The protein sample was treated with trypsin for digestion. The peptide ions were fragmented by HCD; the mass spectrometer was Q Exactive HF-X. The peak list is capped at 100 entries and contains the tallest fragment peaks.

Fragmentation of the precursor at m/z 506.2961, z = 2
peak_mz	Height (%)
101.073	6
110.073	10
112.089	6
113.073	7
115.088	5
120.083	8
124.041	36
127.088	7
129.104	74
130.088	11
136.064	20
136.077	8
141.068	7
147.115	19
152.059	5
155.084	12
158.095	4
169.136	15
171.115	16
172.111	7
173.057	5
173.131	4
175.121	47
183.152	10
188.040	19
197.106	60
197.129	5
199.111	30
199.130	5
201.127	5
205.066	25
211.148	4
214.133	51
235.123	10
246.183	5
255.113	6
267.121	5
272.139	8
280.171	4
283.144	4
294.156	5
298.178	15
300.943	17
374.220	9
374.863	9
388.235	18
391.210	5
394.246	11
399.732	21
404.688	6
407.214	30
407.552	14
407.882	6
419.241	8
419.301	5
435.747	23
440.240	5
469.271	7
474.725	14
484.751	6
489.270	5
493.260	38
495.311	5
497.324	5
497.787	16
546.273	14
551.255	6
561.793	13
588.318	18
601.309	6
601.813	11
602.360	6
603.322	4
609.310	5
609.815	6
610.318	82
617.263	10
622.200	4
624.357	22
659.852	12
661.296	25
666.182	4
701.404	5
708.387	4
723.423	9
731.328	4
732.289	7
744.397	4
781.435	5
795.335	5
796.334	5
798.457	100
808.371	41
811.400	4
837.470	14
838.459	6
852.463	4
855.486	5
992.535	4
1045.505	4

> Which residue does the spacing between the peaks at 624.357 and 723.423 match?
The residue mass of valine (V) is 99.068, which matches the gap of 99.066.

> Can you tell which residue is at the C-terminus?
Arginine, written R.

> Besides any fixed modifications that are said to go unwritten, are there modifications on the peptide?
Modifications to report: none.

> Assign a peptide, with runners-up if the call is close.
GRPIAEVNR 0.99

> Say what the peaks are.
112.089 [imm(R-17)]; 158.095 [y1-17]; 175.121 [y1]; 197.106 [b2-17]; 214.133 [b2]; 272.139 [y2-17]; 294.156 [b3-17]; 388.235 [y3]; 399.732 [y7(2+)]; 419.241 [b8(2+)]; 469.271 [y8-17(2+)]; 495.311 [b5]; 497.787 [precursor-17(2+)]; 588.318 [y5]; 624.357 [b6]; 701.404 [y6]; 723.423 [b7]; 781.435 [y7-17]; 798.457 [y7]; 837.470 [b8]